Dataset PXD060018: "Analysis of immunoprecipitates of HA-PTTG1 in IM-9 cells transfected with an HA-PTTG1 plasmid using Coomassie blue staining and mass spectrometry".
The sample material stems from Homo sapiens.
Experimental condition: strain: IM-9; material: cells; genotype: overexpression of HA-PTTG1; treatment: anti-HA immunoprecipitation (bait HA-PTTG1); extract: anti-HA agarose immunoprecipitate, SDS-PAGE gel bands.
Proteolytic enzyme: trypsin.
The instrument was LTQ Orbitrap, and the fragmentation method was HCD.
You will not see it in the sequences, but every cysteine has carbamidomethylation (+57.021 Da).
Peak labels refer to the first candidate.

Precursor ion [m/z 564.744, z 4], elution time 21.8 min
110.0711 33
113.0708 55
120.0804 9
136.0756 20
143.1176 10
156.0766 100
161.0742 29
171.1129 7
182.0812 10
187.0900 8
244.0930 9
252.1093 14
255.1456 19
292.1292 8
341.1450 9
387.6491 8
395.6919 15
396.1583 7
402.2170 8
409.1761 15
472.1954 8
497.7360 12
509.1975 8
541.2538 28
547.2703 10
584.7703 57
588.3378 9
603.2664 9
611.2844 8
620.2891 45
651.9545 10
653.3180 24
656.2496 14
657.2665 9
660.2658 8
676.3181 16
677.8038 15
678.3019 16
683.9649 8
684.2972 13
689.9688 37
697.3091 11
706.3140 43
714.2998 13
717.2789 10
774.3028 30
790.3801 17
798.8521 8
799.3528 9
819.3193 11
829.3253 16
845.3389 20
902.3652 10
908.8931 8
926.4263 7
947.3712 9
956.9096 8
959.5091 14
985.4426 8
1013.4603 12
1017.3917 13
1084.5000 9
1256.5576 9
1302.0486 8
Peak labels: imm. H (110.0711), imm. F (120.0804), imm. Y (136.0756), y1 (156.0766), a2 (161.0742), internal AGD (244.0930), internal GGH (252.1093), y2 (255.1456), internal SGF (292.1292), b9++ (387.6491), y7++ (395.6919), y3 (402.2170), y9++ (497.7360), b12++ (509.1975), y10++ (541.2538), y11++ (584.7703), y12-H2O++ (611.2844), y12++ (620.2891), y20+++ (651.9545), y6 (653.3180), b7 (660.2658), y13++ (677.8038), y13++ iso1 (678.3019), y22+++ (689.9688), y14-H2O++ (697.3091), y14++ (706.3140), b8 (717.2789), b9 (774.3028), y7 (790.3801), y17++ (798.8521), y17++ iso1 (799.3528), b10 (845.3389), b11 (902.3652), y19++ (908.8931), b12 (1017.3917)
Putative peptide: GMGGHGYGGAGDASSGFHGGHFVH (prob. 99%)
Chemical formula: C97H130N32O30S
Theoretical neutral mass: 2254.9351 Da
Intensity explained: 68%
Cleavages seen: 17 of 23
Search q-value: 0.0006
Species: Homo sapiens
Order not fixed by the main ion series: G1-M2, G6-Y7, G16-F17, G19-H21